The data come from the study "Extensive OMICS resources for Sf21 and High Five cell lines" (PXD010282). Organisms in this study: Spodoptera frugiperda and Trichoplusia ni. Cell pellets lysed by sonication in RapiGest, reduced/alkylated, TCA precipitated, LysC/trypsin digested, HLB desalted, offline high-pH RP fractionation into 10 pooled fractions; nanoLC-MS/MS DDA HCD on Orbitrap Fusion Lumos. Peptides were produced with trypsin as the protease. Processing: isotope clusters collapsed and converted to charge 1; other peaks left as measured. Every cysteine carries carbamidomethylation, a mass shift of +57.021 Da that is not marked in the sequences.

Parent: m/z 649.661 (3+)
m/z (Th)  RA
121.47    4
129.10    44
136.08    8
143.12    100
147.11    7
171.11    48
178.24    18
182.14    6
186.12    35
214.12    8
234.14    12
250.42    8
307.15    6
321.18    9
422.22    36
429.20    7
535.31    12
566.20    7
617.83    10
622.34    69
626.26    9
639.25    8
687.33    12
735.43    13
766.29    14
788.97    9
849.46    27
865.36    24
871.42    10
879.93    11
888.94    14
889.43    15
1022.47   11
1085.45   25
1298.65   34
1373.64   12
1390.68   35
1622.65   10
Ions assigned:
y1-H2O	129.10
a2	143.12
y1	147.11
b2	171.11
y2	234.14
y3	321.18
y4	422.22
b4	429.20
y5	535.31
y6	622.34
y13-NH3++	687.33
y7	735.43
y8	849.46
y16-H2O++	879.93
y16++	888.94
y13	1390.68
Top hit: AVEEKPSENNNLSITSSK - 0.99
Theoretical neutral mass: 1945.9593 Da
Share of listed intensity explained: 61%
Cleavages seen: 11 of 17
Stretches of unproven order: A1-V2, P6-N10